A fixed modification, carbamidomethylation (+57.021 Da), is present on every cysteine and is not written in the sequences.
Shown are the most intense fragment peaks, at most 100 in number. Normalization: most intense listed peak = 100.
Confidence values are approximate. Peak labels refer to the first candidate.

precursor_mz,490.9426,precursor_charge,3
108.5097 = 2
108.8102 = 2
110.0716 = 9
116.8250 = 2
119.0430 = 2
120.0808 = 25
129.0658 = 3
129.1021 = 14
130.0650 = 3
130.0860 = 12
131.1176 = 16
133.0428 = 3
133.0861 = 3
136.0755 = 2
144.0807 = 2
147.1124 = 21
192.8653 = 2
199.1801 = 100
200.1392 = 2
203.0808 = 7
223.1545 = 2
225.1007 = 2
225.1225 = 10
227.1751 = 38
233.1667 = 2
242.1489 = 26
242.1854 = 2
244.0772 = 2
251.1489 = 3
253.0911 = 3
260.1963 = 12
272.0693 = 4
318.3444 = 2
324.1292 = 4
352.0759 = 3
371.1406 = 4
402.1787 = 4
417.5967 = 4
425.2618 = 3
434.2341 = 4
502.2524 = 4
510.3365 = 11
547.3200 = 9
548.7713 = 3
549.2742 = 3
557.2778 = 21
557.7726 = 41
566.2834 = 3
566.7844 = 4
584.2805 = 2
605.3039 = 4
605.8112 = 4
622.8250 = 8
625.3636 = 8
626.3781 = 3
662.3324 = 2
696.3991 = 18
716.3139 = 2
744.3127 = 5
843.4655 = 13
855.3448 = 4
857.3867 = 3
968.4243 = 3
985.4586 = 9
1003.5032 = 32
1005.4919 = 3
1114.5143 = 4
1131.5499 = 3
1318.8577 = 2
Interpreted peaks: y_1 +K = 147.1124; y_2 +L = 260.1963; y_4 +HI = 510.3365; y_5 +D = 625.3636; y_6 +A = 696.3991; y_7 +F = 843.4655; y_8 +C = 1003.5032; y_8++ = 502.2524; y_9 +Q = 1131.5499; y_9++ = 566.2834; y_10++ +I = 622.8250; b_2 +LL = 227.1751; y_1-H2O = 129.1021; y_1-NH3 = 130.0860; y_2-H2O = 242.1854; y_9-NH3 = 1114.5143; y_9-H2O++ = 557.2778; y_9-NH3++ = 557.7726; a_2 = 199.1801; int HI-CO = 223.1545; int IQ = 242.1489; int HI = 251.1489; int DH = 253.0911; int ADH = 324.1292; int IQC = 402.1787; H immonium = 110.0716; F immonium = 120.0808; C(cam) immonium = 133.0428; y_9++ 13C = 566.7844
Putative peptide: LLIQCFADHILK
Certainty: 0.99
Mods: only the fixed ones
Taxon: Homo sapiens
Observed mass: 1469.806 Da
Stretches of unproven order: H9-I10

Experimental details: The specimen is from Homo sapiens. How were the ions fragmented? By HCD.